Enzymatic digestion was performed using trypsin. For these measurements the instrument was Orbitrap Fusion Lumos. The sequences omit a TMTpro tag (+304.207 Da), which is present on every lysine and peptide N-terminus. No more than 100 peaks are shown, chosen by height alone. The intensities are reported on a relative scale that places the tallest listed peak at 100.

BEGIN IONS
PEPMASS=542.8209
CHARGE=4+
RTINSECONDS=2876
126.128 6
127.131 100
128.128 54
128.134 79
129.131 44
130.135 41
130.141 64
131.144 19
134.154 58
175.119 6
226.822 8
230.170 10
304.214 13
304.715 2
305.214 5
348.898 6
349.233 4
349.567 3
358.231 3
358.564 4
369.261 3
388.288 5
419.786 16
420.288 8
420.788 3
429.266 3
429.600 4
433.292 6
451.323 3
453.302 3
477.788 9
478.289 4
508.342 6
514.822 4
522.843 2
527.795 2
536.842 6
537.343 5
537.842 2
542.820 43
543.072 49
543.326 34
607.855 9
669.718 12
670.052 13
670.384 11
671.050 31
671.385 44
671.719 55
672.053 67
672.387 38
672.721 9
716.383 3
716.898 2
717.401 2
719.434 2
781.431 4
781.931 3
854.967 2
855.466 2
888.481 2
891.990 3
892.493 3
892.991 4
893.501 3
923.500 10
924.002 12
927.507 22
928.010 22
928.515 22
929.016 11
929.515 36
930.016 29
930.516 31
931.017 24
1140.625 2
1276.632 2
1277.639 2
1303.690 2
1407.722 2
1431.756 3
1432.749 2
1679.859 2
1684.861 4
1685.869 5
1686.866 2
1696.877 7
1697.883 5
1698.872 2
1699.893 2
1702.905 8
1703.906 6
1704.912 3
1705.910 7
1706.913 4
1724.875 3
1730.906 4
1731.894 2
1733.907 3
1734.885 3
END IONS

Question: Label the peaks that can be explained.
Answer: 127.131 = reporter ion; 128.134 = reporter ion; 130.141 = reporter ion; 134.154 = reporter ion; 128.128 = reporter ion; 543.072 = prec⁴⁺ iso1; 129.131 = reporter ion; 542.820 = prec⁴⁺; 130.135 = reporter ion; 543.326 = prec⁴⁺ iso2; 131.144 = reporter ion; 304.214 = y2²⁺; 607.855 = b5²⁺; 477.788 = y5²⁺; 175.119 = y1; 433.292 = b2²⁺; 126.128 = reporter ion; 305.214 = tag ion; 781.431 = b8²⁺; 478.289 = y5²⁺ iso1; 514.822 = b3²⁺; 1431.756 = y9; 781.931 = b8²⁺ iso1; 369.261 = b1²⁺; 716.383 = y9²⁺; 719.434 = y3-NH3; 1140.625 = y7; 304.715 = y2²⁺ iso1; 1303.690 = y8; 1432.749 = y9 iso1

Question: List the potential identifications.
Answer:
* KQYGEAFEKR (prob. 99%)